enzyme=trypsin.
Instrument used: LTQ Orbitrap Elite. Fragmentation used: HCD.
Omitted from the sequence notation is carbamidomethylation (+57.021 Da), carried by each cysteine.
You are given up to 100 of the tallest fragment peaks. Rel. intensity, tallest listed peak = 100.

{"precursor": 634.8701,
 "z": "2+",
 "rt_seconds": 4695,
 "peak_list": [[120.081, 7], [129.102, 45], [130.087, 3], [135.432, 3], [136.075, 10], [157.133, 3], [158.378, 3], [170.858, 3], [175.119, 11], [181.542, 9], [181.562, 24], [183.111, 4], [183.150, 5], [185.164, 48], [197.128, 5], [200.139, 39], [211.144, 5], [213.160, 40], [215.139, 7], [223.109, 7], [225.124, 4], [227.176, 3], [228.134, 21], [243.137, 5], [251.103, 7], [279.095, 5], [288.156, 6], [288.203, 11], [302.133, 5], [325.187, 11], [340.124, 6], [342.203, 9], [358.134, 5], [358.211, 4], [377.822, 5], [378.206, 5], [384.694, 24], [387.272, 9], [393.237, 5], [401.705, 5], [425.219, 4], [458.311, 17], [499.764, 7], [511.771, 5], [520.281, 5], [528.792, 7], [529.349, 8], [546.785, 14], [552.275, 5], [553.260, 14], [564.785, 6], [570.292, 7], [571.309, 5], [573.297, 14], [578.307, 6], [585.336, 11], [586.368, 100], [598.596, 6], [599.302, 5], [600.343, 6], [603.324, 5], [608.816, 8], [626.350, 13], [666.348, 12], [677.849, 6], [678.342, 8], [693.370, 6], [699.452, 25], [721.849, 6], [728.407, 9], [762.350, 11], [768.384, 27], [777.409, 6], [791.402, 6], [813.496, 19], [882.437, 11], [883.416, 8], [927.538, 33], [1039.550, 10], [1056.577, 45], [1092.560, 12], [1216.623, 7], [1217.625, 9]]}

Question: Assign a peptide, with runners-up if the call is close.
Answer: VLENNLGAAVLR
Estimated probability: 0.99

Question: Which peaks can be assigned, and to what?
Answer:
y1 175.119
y2 288.203
y3 387.272
y4 458.311
y5 529.349
y6 586.368
y7 699.452
y8 813.496
y9 927.538
y10 1056.577
y10^2+ 528.792
y11^2+ 585.336
b2 213.160
b3 342.203
b5 570.292
y10-NH3 1039.550
y10-NH3^2+ 520.281
b5-H2O 552.275
b5-NH3 553.260
b6-NH3 666.348
a2 185.164
p-NH3^2+ 626.350
int. NL-CO 200.139
int. NL 228.134
int. ENN-H2O 340.124
int. ENN 358.134

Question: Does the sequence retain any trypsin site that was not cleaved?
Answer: Missed cleavages: none.

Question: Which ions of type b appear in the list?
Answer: b2, b3 and b5.

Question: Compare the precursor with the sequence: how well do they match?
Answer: The expected m/z is 634.8697, making the error +0.6 ppm.

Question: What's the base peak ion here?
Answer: m/z 586.368 corresponds to y6, i.e. the last 6 residues (GAAVLR), charge 1+.